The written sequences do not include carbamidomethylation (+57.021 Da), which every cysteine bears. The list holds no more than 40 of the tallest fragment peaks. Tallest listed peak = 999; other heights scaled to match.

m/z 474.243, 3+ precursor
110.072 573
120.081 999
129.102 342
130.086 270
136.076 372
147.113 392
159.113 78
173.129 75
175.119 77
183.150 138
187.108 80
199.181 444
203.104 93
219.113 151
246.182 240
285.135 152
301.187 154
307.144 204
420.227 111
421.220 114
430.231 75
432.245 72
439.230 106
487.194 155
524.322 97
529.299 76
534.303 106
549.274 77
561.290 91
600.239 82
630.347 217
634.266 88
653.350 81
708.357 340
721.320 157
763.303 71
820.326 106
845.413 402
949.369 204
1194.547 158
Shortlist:
  LIDSFHFEGEVK (0.99)
Modified residues: none
Formula: C66H97N15O20
Intensity explained: 59%
Bonds covered: 7 of 11
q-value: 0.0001
Residues whose order the peaks leave open: D3-F5, G9-E10
Explained peaks:
  110.072 imm H
  120.081 imm F
  129.102 y1-H2O
  130.086 y1-NH3
  147.113 y1
  199.181 a2
  246.182 y2
  285.135 FH internal
  432.245 y4
  487.194 DSFH internal
  561.290 y5
  708.357 y6
  845.413 y7
  1194.547 y10

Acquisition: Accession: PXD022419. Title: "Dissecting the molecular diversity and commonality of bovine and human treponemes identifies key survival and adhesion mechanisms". Recorded for this sample: organism: Treponema phagedenis; material: cell pellet. Digested with trypsin. The spectra were recorded on Q Exactive.